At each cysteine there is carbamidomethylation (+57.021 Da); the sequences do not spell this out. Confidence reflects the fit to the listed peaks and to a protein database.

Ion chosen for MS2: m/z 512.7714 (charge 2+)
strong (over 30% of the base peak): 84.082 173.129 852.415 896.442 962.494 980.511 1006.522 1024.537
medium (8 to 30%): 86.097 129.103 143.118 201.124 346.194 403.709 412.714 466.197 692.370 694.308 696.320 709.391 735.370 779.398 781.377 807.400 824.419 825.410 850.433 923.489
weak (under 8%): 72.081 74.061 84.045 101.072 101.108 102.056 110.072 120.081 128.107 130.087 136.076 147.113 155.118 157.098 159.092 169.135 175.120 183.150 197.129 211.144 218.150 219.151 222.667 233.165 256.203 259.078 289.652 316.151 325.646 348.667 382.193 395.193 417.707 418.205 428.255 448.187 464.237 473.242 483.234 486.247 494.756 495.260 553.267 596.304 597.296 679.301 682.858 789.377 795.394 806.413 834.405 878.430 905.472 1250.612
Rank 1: no reliable match
Measured neutral mass: 1023.528 Da

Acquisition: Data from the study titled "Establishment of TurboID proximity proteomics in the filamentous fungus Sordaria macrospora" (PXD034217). The analysed material came from Sordaria macrospora. Experimental condition: material: mycelium; medium: Sordaria Westergaard's medium with 50 nM biotin and 40 mg/L arginine; time: 4 days growth; treatment: biotin boost 10 µM, 30 min; extract: biotin affinity purification (Strep-Tactin). Proteins were cut into peptides with trypsin. Acquisition instrument: Q Exactive HF. Fragments with a clear isotope pattern were recalculated as singly charged ions.